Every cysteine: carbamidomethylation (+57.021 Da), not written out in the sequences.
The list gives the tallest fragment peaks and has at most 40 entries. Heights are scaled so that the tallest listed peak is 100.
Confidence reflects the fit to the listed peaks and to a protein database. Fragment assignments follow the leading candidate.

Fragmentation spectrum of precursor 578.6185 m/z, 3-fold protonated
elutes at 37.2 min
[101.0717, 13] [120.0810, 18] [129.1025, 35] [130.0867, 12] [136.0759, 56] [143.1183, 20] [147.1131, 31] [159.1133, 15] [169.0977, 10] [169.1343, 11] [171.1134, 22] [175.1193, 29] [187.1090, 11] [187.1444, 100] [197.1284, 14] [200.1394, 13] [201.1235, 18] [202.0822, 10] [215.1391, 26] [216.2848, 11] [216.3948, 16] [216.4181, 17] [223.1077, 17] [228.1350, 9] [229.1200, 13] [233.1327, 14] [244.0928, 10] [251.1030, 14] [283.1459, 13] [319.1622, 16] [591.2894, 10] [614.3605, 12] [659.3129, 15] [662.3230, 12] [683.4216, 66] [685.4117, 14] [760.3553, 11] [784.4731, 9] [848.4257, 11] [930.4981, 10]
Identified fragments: 147.1131: y1 +K, 319.1622: y3 +GD, 760.3553: y14^2, 215.1391: b2 +TI, 129.1025: y1-H2O, 130.0867: y1-NH3, 197.1284: b2-H2O, 187.1444: a2, 101.0717: Imm-Q, 136.0759: Imm-Y
Best match: TISYAESHDQALVGDK [0.60]
Precursor neutral mass: 1732.834 Da

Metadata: Proteins were subjected to digestion with trypsin. Fragmented using HCD.